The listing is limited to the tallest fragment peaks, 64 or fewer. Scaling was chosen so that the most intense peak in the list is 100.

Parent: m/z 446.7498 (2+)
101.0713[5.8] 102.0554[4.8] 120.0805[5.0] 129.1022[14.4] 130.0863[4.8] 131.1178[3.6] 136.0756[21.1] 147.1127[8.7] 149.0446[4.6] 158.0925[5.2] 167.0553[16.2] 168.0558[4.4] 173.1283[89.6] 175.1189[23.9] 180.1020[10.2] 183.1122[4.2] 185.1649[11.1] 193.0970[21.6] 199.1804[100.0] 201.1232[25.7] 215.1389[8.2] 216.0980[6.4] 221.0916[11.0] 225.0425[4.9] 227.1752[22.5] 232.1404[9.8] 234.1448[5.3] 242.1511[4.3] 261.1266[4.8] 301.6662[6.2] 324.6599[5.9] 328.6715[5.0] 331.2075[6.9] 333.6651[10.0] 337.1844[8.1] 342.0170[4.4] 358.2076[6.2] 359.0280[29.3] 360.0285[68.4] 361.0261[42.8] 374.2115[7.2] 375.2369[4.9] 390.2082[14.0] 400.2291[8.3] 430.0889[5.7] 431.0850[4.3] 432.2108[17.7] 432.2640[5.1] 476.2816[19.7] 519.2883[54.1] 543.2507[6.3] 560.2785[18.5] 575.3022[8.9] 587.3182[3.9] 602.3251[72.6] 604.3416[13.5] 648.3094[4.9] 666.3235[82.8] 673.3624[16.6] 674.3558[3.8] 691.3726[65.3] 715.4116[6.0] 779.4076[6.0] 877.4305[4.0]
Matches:
- LIM(+15.99)STVGR	0.99
Mods: oxidation on M3 | Elemental formula: C37H69N11O12S | Error: +0.3 ppm | Explained intensity: 40% | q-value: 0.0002 | Neutral mass: 891.485 Da | Residues the ladder does not order: S4-T5
Fragment annotation: [(199.1804, "a2"), (666.3235, "y6"), (602.3251, "y6-CH4SO"), (519.2883, "y5"), (175.1189, "y1"), (227.1752, "b2"), (390.2082, "y7^2"), (333.6651, "y6^2"), (232.1404, "y2"), (374.2115, "b3"), (331.2075, "y3"), (301.6662, "y6-CH4SO^2"), (358.2076, "y7-CH4SO^2"), (779.4076, "y7"), (715.4116, "y7-CH4SO"), (324.6599, "y6-H2O^2"), (158.0925, "y1-NH3"), (648.3094, "y6-H2O")]

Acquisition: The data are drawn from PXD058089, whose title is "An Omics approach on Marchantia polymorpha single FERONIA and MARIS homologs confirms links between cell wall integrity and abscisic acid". Sample from Marchantia polymorpha. Experimental condition: run type: fraction series; material: thallus with rhizoids; pooled conditions: Tak-1, Tak-2, Mpfer-1, Mpmri-1; extract: strong cation exchange fractionation; fraction: SCX fraction 7. Protease: trypsin. MS2 spectra: HCD, acquired on Q Exactive Plus.